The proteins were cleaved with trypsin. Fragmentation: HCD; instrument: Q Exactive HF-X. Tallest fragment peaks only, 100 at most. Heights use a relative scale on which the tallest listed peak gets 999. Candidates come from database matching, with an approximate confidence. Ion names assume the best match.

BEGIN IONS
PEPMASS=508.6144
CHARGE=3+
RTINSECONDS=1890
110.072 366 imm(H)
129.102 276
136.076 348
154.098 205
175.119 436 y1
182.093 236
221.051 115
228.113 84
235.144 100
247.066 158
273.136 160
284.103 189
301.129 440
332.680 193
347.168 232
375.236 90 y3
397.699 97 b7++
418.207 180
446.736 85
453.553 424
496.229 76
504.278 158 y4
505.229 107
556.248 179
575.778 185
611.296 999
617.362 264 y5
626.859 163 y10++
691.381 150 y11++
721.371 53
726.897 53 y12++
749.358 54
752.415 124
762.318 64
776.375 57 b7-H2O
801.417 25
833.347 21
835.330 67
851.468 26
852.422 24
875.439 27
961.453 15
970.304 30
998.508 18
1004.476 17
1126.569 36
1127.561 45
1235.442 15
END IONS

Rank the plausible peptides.
- AAEHRQTILESIR, 99%

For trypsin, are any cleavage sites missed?
1, C-terminal to R5.